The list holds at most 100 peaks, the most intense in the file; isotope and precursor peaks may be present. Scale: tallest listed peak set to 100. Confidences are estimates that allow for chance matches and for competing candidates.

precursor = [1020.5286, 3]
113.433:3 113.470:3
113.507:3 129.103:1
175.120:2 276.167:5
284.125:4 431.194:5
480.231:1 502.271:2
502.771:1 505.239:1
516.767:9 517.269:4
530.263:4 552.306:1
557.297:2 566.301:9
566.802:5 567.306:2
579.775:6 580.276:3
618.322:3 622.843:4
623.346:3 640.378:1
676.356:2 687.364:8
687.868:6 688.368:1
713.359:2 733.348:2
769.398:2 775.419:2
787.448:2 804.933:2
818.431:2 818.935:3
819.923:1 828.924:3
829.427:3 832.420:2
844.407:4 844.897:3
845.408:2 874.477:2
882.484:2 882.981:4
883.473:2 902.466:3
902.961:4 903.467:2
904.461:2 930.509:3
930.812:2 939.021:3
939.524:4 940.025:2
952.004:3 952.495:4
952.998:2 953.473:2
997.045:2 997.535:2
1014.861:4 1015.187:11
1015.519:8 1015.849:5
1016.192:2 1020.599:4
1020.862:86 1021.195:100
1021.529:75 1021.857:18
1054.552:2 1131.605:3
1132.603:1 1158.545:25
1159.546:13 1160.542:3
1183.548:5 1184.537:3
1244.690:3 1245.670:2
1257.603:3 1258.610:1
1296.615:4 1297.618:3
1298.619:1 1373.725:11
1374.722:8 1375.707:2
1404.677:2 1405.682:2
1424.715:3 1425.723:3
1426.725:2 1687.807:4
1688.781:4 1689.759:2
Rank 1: VGDRVLFSKYAGNEVKIDDEEYLIMR
Confidence: 0.90
Alternative assignments: n/a
Mods: none; Calculated mass: 3058.5434 Da; Precursor mass error: +6.7 ppm; Intensity explained: 13%; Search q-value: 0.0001; Source protein: Co-chaperonin GroES (groES, A0A1M6E6F8); Protein positions: 61-86; Order not fixed by the main ion series: V1-L6, K9-V15, E20-M25
Peak labels: 129.103 = a2 | 175.120 = y1 | 640.378 = b6 | 787.448 = b7 | 818.431 = b15^2 | 818.935 = b15^2+i | 874.477 = b8 | 882.484 = b16^2 | 882.981 = b16^2+i | 930.509 = b17-NH3^2 | 939.021 = b17^2 | 939.524 = b17^2+i | 940.025 = b17^2+2i | 953.473 = y7 | 1014.861 = prec-NH3^3 | 1015.187 = prec-NH3^3+i | 1015.519 = prec-NH3^3+2i | 1015.849 = prec-NH3^3+3i | 1183.548 = y9 | 1296.615 = y10 | 1297.618 = y10+i | 1298.619 = y10+2i | 1424.715 = y11 | 1425.723 = y11+i | 1426.725 = y11+2i
Looks chimeric with: EGRHPVVEQVLEPGEFVPNDVDLGGDTR, charge 3, m/z 1020.85; its peaks: 276.167 = y2 | 480.231 = b4 | 505.239 = y5 | 618.322 = y6 | 676.356 = b6 | 733.348 = y7 | 775.419 = b7 | 832.420 = y8 | 904.461 = b8 | 1158.545 = y11 | 1257.603 = y12 | 1373.725 = b12 | 1404.677 = y13

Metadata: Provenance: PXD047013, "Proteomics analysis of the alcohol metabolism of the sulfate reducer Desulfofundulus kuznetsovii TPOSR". Sampled organism(s): Desulfofundulus sp. TPOSR. Sample conditions: strain: TPOSR (DSM 110707); genome: GCF_011393055.1; material: cells; treatment: lactate (20 mM) as electron donor; time: mid-exponential phase. Protease: trypsin. Measured on Orbitrap Exploris 480 (HCD).